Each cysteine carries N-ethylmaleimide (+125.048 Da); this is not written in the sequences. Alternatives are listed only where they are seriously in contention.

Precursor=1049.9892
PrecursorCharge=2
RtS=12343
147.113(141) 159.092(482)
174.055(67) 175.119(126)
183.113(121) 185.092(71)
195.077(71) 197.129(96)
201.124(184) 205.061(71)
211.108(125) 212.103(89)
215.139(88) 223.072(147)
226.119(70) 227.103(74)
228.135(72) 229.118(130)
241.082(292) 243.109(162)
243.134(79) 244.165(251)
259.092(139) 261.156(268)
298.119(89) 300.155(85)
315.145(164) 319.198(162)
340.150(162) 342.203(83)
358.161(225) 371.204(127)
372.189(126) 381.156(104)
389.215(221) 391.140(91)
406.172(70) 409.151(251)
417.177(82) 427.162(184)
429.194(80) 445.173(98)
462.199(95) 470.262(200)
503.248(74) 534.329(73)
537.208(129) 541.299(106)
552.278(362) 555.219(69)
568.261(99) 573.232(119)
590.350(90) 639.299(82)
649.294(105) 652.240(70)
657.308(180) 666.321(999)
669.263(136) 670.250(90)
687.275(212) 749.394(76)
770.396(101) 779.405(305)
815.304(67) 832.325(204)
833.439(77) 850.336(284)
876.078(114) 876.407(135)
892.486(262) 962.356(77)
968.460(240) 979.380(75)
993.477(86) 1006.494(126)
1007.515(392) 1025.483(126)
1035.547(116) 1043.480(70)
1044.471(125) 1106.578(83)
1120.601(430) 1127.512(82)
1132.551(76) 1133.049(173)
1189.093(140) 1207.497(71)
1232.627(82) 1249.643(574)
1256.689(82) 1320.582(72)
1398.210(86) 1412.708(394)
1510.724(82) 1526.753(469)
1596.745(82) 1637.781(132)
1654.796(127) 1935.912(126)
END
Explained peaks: 147.113 (y_1+), 261.156 (y_2+), 389.215 (y_3+), 552.278 (y_4+), 666.321 (y_5+), 779.405 (y_6+), 892.486 (y_7+), 1007.515 (y_8+), 1120.601 (y_9+), 1249.643 (y_10+), 1412.708 (y_11+), 1526.753 (y_12+), 1654.796 (y_13+), 259.092 (b_2+), 445.173 (b_3+), 573.232 (b_4+), 687.275 (b_5+), 850.336 (b_6+), 979.380 (b_7+), 1207.497 (b_9+), 1320.582 (b_10+), 371.204 (y_3-H2O+), 372.189 (y_3-NH3+), 649.294 (y_5-NH3+), 1232.627 (y_10-NH3+), 1637.781 (y_13-NH3+), 241.082 (b_2-H2O+), 427.162 (b_3-H2O+), 555.219 (b_4-H2O+), 669.263 (b_5-H2O+), 670.250 (b_5-NH3+), 832.325 (b_6-H2O+), 962.356 (b_7-NH3+), 417.177 (a_3+), 201.124 (internal LD-CO), 215.139 (internal EL-CO), 228.135 (internal IN), 229.118 (internal LD), 243.109 (internal QN), 243.134 (internal EL), 315.145 (internal WQ), 340.150 (internal ELD-H2O), 342.203 (internal LDL), 358.161 (internal ELD), 406.172 (internal QNY), 159.092 (imm. W)
Leading candidate: (ac)-ESWQNYELDLINYQNK (65%)
Measured neutral mass: 2097.964 Da

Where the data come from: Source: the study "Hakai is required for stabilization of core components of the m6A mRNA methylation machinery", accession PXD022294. The specimen is from Drosophila melanogaster. Sample conditions: strain: S2R+; material: cells; genotype: control knockdown (lacZ dsRNA). Protein cleavage by trypsin. Note that the data were acquired on Q Exactive Plus with HCD fragmentation.